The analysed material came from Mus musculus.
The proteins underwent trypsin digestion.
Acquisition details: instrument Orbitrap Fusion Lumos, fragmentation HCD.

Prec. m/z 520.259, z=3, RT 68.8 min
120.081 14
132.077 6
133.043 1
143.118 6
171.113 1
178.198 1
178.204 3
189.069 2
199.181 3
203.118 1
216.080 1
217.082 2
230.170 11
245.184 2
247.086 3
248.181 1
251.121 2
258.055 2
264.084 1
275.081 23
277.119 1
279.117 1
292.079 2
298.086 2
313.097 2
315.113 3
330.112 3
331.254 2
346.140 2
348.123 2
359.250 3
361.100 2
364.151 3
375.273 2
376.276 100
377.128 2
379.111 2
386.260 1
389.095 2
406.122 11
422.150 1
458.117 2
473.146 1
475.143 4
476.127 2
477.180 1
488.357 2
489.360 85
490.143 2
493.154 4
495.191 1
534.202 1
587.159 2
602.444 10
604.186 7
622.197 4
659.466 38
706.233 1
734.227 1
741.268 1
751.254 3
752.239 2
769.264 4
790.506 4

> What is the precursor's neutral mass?
M = (m/z − 1.00728) × 3 = 1557.755 Da.

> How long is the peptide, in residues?
11 residues in total.

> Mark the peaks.
376.276 y1 | 489.360 y2 | 245.184 y2^2 | 602.444 y3 | 659.466 y4 | 790.506 y5 | 275.081 b2 | 406.122 b3 | 493.154 b4 | 622.197 b5 | 769.264 b6 | 359.250 y1-NH3 | 258.055 b2-NH3 | 389.095 b3-NH3 | 475.143 b4-H2O | 476.127 b4-NH3 | 604.186 b5-H2O | 751.254 b6-H2O | 752.239 b6-NH3 | 247.086 a2 | 741.268 a6 | 143.118 int(GL-CO) | 171.113 int(GL) | 189.069 int(MG) | 217.082 int(SE) | 251.121 int(FM-CO) | 264.084 int(C[Carbamidomethyl]M-CO) | 277.119 int(EF) | 279.117 int(FM) | 292.079 int(C[Carbamidomethyl]M) | 330.112 int(MSE-H2O) | 346.140 int(SEF-H2O) | 348.123 int(MSE) | 361.100 int(C[Carbamidomethyl]MS-H2O) | 364.151 int(SEF) | 379.111 int(C[Carbamidomethyl]MS) | 495.191 int(MSEF) | 120.081 immonium F | 133.043 immonium C(cam) | 230.170 tag ion

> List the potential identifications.
NC[Carbamidomethyl]MSEFMGLIK[TMT6plex]
Certainty: very strong
Lower-ranked matches: -

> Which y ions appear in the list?
y1, y2, y3, y4 and y5.

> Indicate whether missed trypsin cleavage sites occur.
No site was missed.

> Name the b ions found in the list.
b2, b3, b4, b5 and b6.